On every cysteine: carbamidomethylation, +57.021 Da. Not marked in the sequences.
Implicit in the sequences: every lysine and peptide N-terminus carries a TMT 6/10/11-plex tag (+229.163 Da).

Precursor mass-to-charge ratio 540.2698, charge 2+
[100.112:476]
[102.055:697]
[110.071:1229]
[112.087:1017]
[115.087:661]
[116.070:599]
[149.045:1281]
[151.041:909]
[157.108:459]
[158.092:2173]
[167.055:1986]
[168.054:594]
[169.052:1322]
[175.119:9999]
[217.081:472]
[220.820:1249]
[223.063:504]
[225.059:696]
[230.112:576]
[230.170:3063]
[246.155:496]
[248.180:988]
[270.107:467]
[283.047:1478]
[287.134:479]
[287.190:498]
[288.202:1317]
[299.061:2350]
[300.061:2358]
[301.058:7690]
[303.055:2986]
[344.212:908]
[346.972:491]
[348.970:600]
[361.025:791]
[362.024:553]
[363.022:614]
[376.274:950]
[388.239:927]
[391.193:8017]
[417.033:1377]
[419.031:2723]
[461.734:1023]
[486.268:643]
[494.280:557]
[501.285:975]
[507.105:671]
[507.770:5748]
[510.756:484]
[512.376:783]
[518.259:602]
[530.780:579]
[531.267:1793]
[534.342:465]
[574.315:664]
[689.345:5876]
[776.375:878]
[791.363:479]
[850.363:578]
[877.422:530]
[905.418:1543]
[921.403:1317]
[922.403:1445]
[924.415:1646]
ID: GTWN[Deamidated]SER (0.99)
Calculated mass: 1078.5246 Da | Error: +0.4 ppm | Share of listed intensity explained: 39% | Bonds covered: 6 of 6
Peak assignments: 175.12 [y(1)] | 391.19 [y(3)] | 689.35 [b(4)] | 230.17 [intact tag] | 158.09 [y(1)-NH3] | 531.27 [p-H2O^2] | 905.42 [b(6)] | 112.09 [imm. R-NH3] | 388.24 [b(2)] | 776.38 [b(5)] | 102.06 [imm. E] | 574.32 [b(3)] | 877.42 [a(6)] | 287.19 [b(1)] | 287.13 [y(2)-NH3] | 157.11 [y(1)-H2O]

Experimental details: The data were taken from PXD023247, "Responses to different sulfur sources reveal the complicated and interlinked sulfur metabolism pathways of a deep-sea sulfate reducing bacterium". Sample origin: Oceanidesulfovibrio marinus. Experimental condition: run type: fraction series; strain: CS1; material: cells. Digested with trypsin. Fragmentation: HCD; instrument: Q Exactive Plus.